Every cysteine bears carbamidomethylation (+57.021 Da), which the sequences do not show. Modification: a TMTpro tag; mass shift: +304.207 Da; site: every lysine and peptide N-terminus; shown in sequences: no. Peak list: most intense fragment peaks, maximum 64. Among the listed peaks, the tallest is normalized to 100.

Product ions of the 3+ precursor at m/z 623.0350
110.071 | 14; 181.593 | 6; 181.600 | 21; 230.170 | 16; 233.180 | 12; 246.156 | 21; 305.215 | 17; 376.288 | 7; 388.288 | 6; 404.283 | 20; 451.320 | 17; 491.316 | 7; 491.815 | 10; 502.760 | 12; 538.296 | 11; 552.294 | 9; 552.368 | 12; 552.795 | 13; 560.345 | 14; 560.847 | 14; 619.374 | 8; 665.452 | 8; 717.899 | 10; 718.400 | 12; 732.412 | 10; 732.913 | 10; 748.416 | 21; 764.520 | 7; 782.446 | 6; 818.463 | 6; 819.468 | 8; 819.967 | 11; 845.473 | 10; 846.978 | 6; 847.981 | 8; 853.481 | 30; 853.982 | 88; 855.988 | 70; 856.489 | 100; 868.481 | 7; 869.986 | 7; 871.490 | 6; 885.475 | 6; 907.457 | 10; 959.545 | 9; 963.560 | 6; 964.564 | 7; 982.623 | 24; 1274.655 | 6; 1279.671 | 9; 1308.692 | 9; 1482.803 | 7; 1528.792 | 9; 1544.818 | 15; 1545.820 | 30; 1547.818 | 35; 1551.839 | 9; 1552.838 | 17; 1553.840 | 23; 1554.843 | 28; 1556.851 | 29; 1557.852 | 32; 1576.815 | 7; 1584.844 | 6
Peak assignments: no assignments
Proposed peptide: not identified

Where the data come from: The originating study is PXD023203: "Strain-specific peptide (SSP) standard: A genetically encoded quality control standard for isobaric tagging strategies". Organism: Mus musculus. The sample: material: liver; mixed channels: liver from 8 mouse strains (129S1/SvImJ, A/J, C57BL/6J, CAST/EiJ, NOD/ShiLtJ, NZO/HlLtJ, PWK/PhJ, WSB/EiJ). The protein sample was treated with trypsin for digestion. The mass spectrometer used was Orbitrap Eclipse, with HCD as the fragmentation method.